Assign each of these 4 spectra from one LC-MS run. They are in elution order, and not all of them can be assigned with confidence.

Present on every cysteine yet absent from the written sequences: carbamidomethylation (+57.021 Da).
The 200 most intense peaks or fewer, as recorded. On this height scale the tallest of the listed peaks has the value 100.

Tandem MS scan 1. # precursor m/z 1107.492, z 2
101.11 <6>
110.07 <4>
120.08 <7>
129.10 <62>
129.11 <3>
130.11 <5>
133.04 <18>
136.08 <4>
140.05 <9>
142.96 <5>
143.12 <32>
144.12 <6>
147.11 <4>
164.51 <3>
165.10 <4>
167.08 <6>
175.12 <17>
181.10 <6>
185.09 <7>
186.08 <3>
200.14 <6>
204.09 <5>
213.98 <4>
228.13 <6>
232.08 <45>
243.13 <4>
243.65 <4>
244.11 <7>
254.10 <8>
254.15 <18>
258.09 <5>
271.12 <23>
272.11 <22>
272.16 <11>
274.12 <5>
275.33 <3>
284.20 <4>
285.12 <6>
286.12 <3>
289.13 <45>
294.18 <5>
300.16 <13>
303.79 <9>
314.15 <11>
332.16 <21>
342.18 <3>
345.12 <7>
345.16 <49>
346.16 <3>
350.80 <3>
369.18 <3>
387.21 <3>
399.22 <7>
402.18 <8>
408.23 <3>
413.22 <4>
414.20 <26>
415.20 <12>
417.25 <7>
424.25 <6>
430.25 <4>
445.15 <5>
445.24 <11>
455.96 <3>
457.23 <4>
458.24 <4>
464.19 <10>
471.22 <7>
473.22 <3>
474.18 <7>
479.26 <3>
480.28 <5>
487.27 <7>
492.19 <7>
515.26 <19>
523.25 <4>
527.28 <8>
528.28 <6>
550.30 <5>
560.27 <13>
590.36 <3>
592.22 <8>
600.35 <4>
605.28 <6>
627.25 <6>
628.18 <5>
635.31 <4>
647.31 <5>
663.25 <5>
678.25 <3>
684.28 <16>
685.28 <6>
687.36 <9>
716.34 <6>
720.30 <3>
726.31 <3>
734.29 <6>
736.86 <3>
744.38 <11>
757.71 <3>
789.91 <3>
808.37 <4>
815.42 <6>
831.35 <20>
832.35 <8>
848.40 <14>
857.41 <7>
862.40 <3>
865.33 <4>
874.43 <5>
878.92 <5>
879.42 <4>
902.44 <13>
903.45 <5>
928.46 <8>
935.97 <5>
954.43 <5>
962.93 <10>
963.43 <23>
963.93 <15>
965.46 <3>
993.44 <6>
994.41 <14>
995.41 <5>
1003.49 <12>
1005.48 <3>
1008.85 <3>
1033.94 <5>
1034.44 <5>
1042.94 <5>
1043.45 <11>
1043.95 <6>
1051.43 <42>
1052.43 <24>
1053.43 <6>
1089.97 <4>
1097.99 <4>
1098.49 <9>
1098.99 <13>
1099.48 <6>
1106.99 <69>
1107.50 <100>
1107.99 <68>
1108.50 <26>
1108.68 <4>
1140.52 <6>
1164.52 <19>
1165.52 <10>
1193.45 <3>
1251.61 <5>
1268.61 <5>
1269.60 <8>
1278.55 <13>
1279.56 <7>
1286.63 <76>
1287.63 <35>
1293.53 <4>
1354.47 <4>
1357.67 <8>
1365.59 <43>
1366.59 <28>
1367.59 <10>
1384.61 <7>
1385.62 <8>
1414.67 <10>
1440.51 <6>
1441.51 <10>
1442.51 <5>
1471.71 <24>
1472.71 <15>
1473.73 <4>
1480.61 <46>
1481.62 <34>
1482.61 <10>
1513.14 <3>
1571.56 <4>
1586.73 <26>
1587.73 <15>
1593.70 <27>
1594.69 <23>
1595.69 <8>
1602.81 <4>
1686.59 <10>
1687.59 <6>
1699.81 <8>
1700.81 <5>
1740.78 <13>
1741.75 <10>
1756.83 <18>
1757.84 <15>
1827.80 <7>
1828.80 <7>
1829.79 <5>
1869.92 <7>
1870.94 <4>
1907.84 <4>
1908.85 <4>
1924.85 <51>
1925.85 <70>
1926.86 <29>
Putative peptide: KCPSFLDSNLGYFGYCER as its M+1 isotope
Confidence in the match: almost certain
Elemental formula: C98H141N25O30S2 | Precursor neutral mass: 2212.969 Da (M+1 peak)
Fragment annotation: [(175.12, "y1 +R"), (464.19, "y3 +CE"), (627.25, "y4 +Y"), (684.28, "y5 +G"), (831.35, "y6 +F"), (994.41, "y7 +Y"), (1051.43, "y8 +G"), (1164.52, "y9 +L"), (1278.55, "y10 +N"), (1365.59, "y11 +S"), (1480.61, "y12 +D"), (1593.70, "y13 +L"), (1740.78, "y14 +F"), (1827.80, "y15 +S"), (1924.85, "y16 +P"), (962.93, "y16(2+)"), (1042.94, "y17(2+) +C"), (289.13, "b2 +KC"), (473.22, "b4 +PS"), (848.40, "b7 +FLD"), (1586.73, "b14"), (1907.84, "y16-17"), (1033.94, "y17-18(2+)"), (271.12, "b2-18"), (272.11, "b2-17"), (716.34, "b6-17"), (101.11, "a1"), (1097.99, "p-18(2+)"), (1098.49, "p-17(2+)"), (1106.99, "p(2+)"), (314.15, "internal PSF-18"), (332.16, "internal PSF"), (345.12, "internal CPS"), (445.24, "internal PSFL"), (492.19, "internal CPSF"), (560.27, "internal PSFLD"), (647.31, "internal PSFLDS"), (120.08, "immonium F"), (129.11, "immonium R"), (133.04, "immonium C(cam)"), (136.08, "immonium Y"), (685.28, "y5+i"), (832.35, "y6+i"), (963.43, "y16(2+)+i"), (963.93, "y16(2+)+2i"), (995.41, "y7+i"), (1034.44, "y17-18(2+)+i"), (1043.45, "y17(2+)+i"), (1043.95, "y17(2+)+2i"), (1052.43, "y8+i"), (1053.43, "y8+2i"), (1098.99, "p-17(2+)+i"), (1099.48, "p-17(2+)+2i"), (1107.50, "p(2+)+i"), (1165.52, "y9+i"), (1279.56, "y10+i"), (1366.59, "y11+i"), (1367.59, "y11+2i"), (1481.62, "y12+i"), (1587.73, "b14+i"), (1594.69, "y13+i"), (1595.69, "y13+2i"), (1828.80, "y15+i"), (1829.79, "y15+2i"), (1908.85, "y16-17+i"), (1925.85, "y16+i"), (1926.86, "y16+2i")]

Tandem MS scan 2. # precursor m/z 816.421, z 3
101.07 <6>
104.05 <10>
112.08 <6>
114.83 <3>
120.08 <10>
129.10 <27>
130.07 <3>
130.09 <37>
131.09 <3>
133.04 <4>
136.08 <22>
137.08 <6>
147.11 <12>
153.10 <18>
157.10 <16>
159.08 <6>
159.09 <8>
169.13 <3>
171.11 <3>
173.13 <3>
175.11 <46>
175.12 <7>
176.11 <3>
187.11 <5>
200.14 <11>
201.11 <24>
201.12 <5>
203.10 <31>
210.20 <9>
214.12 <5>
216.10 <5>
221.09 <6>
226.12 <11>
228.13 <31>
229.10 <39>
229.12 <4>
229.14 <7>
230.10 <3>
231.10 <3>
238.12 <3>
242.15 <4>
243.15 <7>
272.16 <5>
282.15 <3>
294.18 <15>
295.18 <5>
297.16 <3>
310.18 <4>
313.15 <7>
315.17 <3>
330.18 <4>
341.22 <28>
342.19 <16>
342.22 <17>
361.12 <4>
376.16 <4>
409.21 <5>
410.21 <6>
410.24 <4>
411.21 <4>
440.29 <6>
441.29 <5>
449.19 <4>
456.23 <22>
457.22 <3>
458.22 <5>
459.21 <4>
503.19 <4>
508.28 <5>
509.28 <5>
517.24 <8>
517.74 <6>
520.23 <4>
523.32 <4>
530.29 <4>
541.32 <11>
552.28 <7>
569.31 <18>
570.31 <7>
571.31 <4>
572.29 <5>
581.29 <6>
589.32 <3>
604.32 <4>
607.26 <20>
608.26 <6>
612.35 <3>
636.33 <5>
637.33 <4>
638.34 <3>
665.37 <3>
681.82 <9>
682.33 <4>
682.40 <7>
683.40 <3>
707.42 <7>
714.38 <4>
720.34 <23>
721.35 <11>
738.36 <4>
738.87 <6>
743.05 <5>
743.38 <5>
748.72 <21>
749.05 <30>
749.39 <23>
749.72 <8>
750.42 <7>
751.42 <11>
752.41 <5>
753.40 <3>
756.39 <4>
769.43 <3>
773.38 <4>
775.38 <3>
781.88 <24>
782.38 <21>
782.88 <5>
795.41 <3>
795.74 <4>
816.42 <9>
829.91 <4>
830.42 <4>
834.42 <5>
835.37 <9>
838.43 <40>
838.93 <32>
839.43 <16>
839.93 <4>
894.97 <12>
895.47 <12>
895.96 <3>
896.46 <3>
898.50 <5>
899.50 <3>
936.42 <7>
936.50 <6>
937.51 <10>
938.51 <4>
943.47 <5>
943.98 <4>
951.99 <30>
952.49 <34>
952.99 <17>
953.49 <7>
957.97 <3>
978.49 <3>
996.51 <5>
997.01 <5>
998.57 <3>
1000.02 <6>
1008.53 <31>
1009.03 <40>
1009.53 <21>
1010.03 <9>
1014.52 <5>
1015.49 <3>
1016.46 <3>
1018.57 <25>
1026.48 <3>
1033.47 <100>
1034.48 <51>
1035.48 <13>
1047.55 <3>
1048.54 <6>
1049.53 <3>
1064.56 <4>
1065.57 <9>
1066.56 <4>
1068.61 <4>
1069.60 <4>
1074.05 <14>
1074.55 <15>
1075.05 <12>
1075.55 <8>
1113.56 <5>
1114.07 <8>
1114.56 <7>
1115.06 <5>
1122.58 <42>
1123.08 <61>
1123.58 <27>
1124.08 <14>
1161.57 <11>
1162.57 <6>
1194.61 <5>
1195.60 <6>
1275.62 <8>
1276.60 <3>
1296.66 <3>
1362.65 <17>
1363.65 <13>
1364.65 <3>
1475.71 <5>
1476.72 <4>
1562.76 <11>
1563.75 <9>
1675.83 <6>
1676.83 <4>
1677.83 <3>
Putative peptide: TTPMLNLLSLSNKPTDISANCR as its M+1 isotope
Confidence in the match: almost certain
Elemental formula: C102H176N30O35S2 | Precursor neutral mass: 2446.241 Da (M+1 peak)
Fragment annotation: [(175.12, "y1 +R"), (449.19, "y3 +NC"), (520.23, "y4 +A"), (607.26, "y5 +S"), (720.34, "y6 +I"), (835.37, "y7 +D"), (936.42, "y8 +T"), (1033.47, "y9 +P"), (517.24, "y9(2+)"), (1161.57, "y10 +K"), (581.29, "y10(2+)"), (1275.62, "y11 +N"), (1362.65, "y12 +S"), (681.82, "y12(2+)"), (1475.71, "y13 +L"), (738.36, "y13(2+)"), (1562.76, "y14 +S"), (781.88, "y14(2+)"), (838.43, "y15(2+) +L"), (894.97, "y16(2+) +L"), (951.99, "y17(2+) +N"), (1008.53, "y18(2+) +L"), (1074.05, "y19(2+) +M"), (1122.58, "y20(2+) +P"), (748.72, "y20(3+)"), (203.10, "b2 +TT"), (829.91, "y15-17(2+)"), (943.47, "y17-17(2+)"), (1000.02, "y18-17(2+)"), (1113.56, "y20-18(2+)"), (1114.07, "y20-17(2+)"), (282.15, "b3-18"), (753.40, "b7-18"), (1047.55, "b20-18(2+)"), (175.11, "a2"), (272.16, "a3"), (159.08, "internal SA"), (173.13, "internal LS-28"), (200.14, "internal LN-28"), (201.11, "internal PM-28"), (201.12, "internal LS"), (228.13, "internal LN"), (229.10, "internal PM"), (229.12, "internal DI"), (243.15, "internal NK"), (297.16, "internal LSN-18"), (315.17, "internal LSN"), (330.18, "internal SNK"), (341.22, "internal LNL"), (342.19, "internal PML"), (456.23, "internal PMLN"), (569.31, "internal PMLNL"), (682.40, "internal PMLNLL"), (104.05, "immonium M"), (133.04, "immonium C(cam)"), (176.11, "a2+i"), (229.14, "internal LN+i"), (230.10, "internal PM+i"), (517.74, "y9(2+)+i"), (570.31, "internal PMLNL+i"), (608.26, "y5+i"), (683.40, "internal PMLNLL+i"), (721.35, "y6+i"), (738.87, "y13(2+)+i"), (749.05, "y20(3+)+i"), (749.39, "y20(3+)+2i"), (749.72, "y20(3+)+3i"), (782.38, "y14(2+)+i"), (782.88, "y14(2+)+2i"), (830.42, "y15-17(2+)+i"), (838.93, "y15(2+)+i"), (839.43, "y15(2+)+2i"), (839.93, "y15(2+)+3i"), (895.47, "y16(2+)+i"), (943.98, "y17-17(2+)+i"), (952.49, "y17(2+)+i"), (952.99, "y17(2+)+2i"), (953.49, "y17(2+)+3i"), (1009.03, "y18(2+)+i"), (1009.53, "y18(2+)+2i"), (1010.03, "y18(2+)+3i"), (1034.48, "y9+i"), (1035.48, "y9+2i"), (1074.55, "y19(2+)+i"), (1075.05, "y19(2+)+2i"), (1075.55, "y19(2+)+3i"), (1123.08, "y20(2+)+i"), (1123.58, "y20(2+)+2i"), (1124.08, "y20(2+)+3i"), (1162.57, "y10+i"), (1363.65, "y12+i"), (1364.65, "y12+2i"), (1476.72, "y13+i"), (1563.75, "y14+i")]

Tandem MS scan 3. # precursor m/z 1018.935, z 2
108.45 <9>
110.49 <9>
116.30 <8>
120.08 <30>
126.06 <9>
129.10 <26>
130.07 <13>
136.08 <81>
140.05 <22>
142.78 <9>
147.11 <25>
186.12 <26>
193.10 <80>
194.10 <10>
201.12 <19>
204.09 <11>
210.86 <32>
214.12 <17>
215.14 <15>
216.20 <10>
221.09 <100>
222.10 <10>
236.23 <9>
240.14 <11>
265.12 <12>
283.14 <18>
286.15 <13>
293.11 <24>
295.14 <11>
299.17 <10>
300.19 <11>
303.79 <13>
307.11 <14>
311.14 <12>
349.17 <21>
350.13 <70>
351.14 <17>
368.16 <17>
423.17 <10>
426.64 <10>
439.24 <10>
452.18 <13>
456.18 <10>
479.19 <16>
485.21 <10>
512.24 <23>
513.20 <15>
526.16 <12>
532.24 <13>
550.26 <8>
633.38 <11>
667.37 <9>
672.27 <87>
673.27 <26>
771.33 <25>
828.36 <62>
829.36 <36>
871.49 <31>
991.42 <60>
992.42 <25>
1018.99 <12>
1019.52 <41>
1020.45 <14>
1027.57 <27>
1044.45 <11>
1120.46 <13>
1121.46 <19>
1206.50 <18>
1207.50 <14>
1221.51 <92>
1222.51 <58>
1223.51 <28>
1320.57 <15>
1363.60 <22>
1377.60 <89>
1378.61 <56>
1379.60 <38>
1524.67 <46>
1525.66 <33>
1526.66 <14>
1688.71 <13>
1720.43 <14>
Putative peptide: GYEYFGVSE[Methyl]YGVCYSDK
Confidence in the match: about even
Precursor neutral mass: 2035.855 Da
Fragment annotation: [(147.11, "y1 +K"), (349.17, "y3 +SD"), (512.24, "y4 +Y"), (672.27, "y5 +C"), (771.33, "y6 +V"), (828.36, "y7 +G"), (991.42, "y8 +Y"), (1221.51, "y10 +SE[Methyl]"), (1320.57, "y11 +V"), (1377.60, "y12 +G"), (1524.67, "y13 +F"), (221.09, "b2 +GY"), (350.13, "b3 +E"), (513.20, "b4 +Y"), (1688.71, "b14"), (129.10, "y1-18"), (193.10, "a2"), (485.21, "a4"), (265.12, "internal YE-28"), (283.14, "internal YF-28"), (293.11, "internal YE"), (311.14, "internal YF"), (368.16, "internal YFG"), (423.17, "internal VCY"), (456.18, "internal YEY"), (526.16, "internal CYSD"), (120.08, "immonium F"), (136.08, "immonium Y"), (194.10, "a2+i"), (222.10, "b2+i"), (351.14, "b3+i"), (673.27, "y5+i"), (829.36, "y7+i"), (992.42, "y8+i"), (1222.51, "y10+i"), (1223.51, "y10+2i"), (1378.61, "y12+i")]

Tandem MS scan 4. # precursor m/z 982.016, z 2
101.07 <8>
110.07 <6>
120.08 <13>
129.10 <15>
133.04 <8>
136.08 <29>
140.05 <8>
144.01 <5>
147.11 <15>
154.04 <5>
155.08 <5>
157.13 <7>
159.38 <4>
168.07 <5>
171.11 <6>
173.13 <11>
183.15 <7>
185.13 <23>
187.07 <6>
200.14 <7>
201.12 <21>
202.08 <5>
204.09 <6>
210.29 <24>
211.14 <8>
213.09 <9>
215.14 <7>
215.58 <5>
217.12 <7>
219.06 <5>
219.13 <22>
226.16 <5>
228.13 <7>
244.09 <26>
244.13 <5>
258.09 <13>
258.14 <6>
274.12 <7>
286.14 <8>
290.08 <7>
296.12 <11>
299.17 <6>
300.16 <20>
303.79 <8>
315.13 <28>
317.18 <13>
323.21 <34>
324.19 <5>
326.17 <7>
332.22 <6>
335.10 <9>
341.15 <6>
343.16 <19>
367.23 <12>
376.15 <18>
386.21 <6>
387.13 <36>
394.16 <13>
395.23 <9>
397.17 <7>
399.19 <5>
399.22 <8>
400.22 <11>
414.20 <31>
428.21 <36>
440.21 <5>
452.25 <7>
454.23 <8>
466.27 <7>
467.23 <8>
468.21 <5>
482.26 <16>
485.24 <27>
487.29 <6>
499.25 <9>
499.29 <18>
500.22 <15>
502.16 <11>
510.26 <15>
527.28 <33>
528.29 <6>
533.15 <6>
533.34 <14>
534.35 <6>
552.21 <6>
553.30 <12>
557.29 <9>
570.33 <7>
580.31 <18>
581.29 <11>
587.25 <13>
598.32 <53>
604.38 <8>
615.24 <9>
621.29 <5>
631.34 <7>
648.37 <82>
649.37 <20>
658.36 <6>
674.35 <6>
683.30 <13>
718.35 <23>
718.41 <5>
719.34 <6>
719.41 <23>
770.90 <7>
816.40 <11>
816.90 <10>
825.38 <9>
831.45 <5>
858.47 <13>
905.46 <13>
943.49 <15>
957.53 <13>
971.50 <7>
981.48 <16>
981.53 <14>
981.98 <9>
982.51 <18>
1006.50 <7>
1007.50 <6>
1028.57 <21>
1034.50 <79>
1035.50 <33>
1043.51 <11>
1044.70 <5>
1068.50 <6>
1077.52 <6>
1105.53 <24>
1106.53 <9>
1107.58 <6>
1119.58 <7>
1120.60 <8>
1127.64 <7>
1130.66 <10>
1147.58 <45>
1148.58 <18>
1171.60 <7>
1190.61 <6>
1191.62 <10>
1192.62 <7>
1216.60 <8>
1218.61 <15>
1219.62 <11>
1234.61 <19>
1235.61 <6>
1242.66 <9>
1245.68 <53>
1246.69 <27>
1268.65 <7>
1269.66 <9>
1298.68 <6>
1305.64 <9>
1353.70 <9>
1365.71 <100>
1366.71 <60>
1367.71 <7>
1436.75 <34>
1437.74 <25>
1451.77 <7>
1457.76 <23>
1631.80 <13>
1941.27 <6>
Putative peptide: LADQVAPPKPIDPCEISL
Confidence in the match: almost certain
Elemental formula: C87H143N21O28S | Precursor neutral mass: 1962.017 Da
Fragment annotation: [(219.13, "y2 +SL"), (332.22, "y3 +I"), (621.29, "y5 +CE"), (718.35, "y6 +P"), (1043.51, "y9 +PID"), (1171.60, "y10 +K"), (1268.65, "y11 +P"), (1365.71, "y12 +P"), (1436.75, "y13 +A"), (185.13, "b2 +LA"), (300.16, "b3 +D"), (428.21, "b4 +Q"), (527.28, "b5 +V"), (598.32, "b6 +A"), (1130.66, "b11"), (1245.68, "b12 +D"), (1631.80, "b15 +PCE"), (816.40, "b15(2+)"), (201.12, "y2-18"), (674.35, "y12-18(2+)"), (510.26, "b5-17"), (580.31, "b6-18"), (581.29, "b6-17"), (452.25, "b9-17(2+)"), (157.13, "a2"), (400.22, "a4"), (499.29, "a5"), (570.33, "a6"), (299.17, "internal QVA"), (315.13, "internal ADQ"), (323.21, "internal PPK"), (326.17, "internal PID"), (343.16, "internal DQV"), (387.13, "internal PCE"), (414.20, "internal ADQV"), (500.22, "internal PCEI"), (502.16, "internal DPCE"), (533.34, "internal PPKPI"), (587.25, "internal PCEIS"), (648.37, "internal PPKPID"), (101.07, "immonium Q"), (133.04, "immonium C(cam)"), (528.29, "b5+i"), (534.35, "internal PPKPI+i"), (649.37, "internal PPKPID+i"), (816.90, "b15(2+)+i"), (1246.69, "b12+i"), (1366.71, "y12+i"), (1367.71, "y12+2i"), (1437.74, "y13+i")]

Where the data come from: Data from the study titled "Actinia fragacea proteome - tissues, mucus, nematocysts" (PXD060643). The biological source of the sample is Actinia fragacea. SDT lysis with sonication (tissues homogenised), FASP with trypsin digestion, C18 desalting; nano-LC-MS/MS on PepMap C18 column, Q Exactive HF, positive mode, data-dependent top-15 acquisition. The peptides come from proteins digested with trypsin. Instrument: Q Exactive HF; fragmentation: HCD.